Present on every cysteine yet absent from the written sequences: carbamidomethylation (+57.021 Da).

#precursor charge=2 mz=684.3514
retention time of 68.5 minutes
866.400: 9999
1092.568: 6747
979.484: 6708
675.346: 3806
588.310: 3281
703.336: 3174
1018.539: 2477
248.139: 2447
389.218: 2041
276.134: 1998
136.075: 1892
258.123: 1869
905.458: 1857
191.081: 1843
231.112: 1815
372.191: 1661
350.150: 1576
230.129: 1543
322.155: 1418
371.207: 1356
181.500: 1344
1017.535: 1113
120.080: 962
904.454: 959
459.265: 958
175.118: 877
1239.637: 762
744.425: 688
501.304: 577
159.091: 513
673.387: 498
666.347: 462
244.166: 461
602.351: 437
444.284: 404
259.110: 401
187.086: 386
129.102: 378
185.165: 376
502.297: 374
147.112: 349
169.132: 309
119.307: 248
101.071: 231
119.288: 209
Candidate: QFLLYDEQGVR
Confidence: 99%
Alternative assignments: none
PTMs: none
Monoisotopic mass: 1366.6881 Da
Error: +0.1 ppm
Intensity explained: 70%
Cleavages seen: 8 of 10
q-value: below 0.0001
Order taken from the database: Q8-V10
Peak assignments:
m/z 175.12: y1
m/z 459.27: y4
m/z 588.31: y5
m/z 703.34: y6
m/z 866.40: y7
m/z 979.48: y8
m/z 1092.57: y9
m/z 1239.64: y10
m/z 276.13: b2
m/z 389.22: b3
m/z 502.30: b4
m/z 258.12: b2-H2O
m/z 259.11: b2-NH3
m/z 371.21: b3-H2O
m/z 372.19: b3-NH3
m/z 101.07: a1
m/z 248.14: a2
m/z 675.35: parent-H2O 2+
m/z 120.08: F immonium
m/z 136.08: Y immonium

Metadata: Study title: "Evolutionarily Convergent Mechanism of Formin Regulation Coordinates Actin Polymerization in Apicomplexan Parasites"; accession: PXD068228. Sample: Toxoplasma gondii ME49. Conditions of this sample: strain: ME49; extract: in-gel tryptic digest. Digestion of the proteins employed trypsin. Tandem mass spectra were obtained on Orbitrap Eclipse.